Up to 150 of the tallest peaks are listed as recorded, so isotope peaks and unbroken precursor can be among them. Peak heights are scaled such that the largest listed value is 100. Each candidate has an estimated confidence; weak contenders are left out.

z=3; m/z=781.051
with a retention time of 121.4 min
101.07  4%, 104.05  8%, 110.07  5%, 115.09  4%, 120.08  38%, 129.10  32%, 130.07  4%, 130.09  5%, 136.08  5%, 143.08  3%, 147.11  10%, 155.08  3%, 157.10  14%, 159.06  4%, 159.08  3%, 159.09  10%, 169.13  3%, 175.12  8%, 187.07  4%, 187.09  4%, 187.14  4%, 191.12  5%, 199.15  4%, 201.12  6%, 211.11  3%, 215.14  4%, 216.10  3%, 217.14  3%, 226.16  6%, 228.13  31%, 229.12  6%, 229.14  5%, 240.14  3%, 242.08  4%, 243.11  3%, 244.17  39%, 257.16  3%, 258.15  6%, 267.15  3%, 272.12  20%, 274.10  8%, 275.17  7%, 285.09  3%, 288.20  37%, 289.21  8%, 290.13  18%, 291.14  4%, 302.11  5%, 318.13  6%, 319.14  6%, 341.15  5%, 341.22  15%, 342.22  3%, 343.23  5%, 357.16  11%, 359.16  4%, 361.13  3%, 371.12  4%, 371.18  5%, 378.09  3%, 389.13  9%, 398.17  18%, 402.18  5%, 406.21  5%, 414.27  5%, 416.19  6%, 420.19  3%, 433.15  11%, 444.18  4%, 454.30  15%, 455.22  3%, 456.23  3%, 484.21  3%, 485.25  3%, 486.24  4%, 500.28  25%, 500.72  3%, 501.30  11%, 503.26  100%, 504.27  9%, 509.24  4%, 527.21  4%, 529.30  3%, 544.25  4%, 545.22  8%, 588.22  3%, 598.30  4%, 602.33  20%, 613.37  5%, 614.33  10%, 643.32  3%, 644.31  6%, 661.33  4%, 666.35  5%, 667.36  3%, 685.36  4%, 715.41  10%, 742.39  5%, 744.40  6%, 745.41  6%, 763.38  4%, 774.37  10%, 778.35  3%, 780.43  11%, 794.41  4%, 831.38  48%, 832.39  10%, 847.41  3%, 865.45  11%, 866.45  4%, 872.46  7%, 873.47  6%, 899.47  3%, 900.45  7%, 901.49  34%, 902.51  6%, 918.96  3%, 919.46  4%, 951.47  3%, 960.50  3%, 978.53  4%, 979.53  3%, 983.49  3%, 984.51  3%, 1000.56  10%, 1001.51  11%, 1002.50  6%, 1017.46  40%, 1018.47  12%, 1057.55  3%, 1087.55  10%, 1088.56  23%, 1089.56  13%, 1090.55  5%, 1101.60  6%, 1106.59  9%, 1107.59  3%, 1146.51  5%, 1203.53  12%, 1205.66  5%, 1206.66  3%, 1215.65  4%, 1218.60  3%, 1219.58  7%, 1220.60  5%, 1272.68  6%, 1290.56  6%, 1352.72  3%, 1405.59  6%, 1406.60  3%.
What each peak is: 147.11 is y1; 343.23 is y3; 414.27 is y4; 529.30 is y5; 666.35 is y6; 794.41 is y7; 865.45 is y8; 978.53 is y9; 1106.59 is y10; 1205.66 is y11; 1352.72 is y12; 318.13 is b2; 433.15 is b3; 129.10 is y1-H2O; 130.09 is y1-NH3; 290.13 is a2; 101.07 is imm. Q; 104.05 is imm. M; 110.07 is imm. H; 120.08 is imm. F; 159.09 is imm. W; 291.14 is a2 isotope; 866.45 is y8 isotope; 979.53 is y9 isotope; 1107.59 is y10 isotope; 1206.66 is y11 isotope
Proposed sequence: MWDLNSNQFVQIAQHDAPVK (0.90) or MWDLNSNQFVQIAQHDAVPK (0.05)
Modified residues: none
Formula: C104H157N29O31S
Share of listed intensity explained: 17%
Backbone bonds with an ion: 13 of 19
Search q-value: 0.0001
Residues the ladder does not order: M1-W2, L4-Q8, P18-V19
Probably co-isolated: LNLMSQQMIPDLR [z=2] - 175.12 is y1; 228.13 is b2; 288.20 is y2; 341.22 is b3; 500.28 is y4; 613.37 is y5; 744.40 is y6; 872.46 is y7; 1087.55 is y9; 1218.60 is y10

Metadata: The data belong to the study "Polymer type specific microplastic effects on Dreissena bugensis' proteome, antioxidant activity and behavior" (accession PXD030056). Organism: Dreissena rostriformis bugensis. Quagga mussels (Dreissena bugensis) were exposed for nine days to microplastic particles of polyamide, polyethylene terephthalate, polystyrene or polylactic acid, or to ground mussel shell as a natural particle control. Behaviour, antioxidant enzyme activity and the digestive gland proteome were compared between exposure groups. Digestive gland lysed in urea/thiourea/CHAPS buffer, sonicated, reduced, alkylated and trypsin-digested in solution; nano-LC on PepMap C18 (50 cm) with 170 min gradient; Q Exactive HF-X data-dependent acquisition, top 15. Sample conditions: material: digestive gland. The proteins underwent trypsin digestion. The measurements were made on Q Exactive HF-X.